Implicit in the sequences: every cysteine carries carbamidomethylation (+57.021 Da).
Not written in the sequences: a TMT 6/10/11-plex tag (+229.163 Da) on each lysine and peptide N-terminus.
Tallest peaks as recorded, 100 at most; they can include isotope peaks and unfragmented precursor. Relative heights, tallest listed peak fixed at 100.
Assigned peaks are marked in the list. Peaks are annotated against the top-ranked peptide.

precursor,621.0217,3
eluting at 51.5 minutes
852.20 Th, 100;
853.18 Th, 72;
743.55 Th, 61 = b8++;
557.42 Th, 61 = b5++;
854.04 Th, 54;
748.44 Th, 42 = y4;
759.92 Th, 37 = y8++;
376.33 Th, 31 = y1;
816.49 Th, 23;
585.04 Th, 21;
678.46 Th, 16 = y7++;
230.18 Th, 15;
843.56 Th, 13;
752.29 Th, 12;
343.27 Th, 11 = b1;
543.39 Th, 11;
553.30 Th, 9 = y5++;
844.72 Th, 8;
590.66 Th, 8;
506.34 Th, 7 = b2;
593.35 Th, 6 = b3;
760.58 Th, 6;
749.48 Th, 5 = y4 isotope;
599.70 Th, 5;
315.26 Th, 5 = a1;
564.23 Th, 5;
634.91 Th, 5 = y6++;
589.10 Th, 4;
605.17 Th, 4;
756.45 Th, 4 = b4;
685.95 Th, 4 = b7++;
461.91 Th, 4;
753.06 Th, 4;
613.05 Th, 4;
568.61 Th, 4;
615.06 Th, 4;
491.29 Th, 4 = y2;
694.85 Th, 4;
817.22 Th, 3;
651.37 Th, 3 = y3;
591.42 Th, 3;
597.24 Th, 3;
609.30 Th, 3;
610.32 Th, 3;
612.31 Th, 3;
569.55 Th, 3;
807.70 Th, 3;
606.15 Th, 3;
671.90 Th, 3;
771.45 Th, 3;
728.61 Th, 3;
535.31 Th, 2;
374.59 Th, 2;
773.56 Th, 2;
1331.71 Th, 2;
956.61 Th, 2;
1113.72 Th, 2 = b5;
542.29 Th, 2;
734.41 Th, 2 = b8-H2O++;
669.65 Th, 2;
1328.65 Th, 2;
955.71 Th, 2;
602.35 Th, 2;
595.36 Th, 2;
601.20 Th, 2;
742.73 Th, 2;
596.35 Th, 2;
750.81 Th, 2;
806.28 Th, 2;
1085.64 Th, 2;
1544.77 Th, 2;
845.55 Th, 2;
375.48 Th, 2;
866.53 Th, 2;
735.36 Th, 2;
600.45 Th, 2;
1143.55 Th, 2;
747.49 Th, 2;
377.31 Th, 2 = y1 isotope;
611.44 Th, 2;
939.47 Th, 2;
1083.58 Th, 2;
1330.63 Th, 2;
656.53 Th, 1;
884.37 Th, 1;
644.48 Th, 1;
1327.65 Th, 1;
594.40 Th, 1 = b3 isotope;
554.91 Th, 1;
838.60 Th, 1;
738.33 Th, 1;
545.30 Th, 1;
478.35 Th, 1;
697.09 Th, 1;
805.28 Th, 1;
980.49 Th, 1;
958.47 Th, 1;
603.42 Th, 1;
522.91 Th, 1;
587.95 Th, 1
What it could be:
* LYSYKPCDK | near certain
PTMs: only the fixed ones | Error: +0.5 ppm | Bond coverage: 8 of 8 | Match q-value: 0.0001 | Source protein: Bifunctional 3'-5' exonuclease/ATP-dependent helicase WRN (WRN, Q14191) | Protein positions: 1109-1117 | Stretches of unproven order: none

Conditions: The sample analysed here came from Homo sapiens. The sample: run type: fraction series; strain: Jurkat; material: cells; health: T-cell acute lymphoblastic leukemia cell line; time: 4 hours; tmt channels: vehicle (DMSO) x3, ALV1 1 µM, ALV2 1 µM; fraction: 3. Digested with trypsin. MS instrument: Orbitrap Fusion Lumos | fragmentation: CID. The fragment scans are low resolution (about ±0.5 m/z).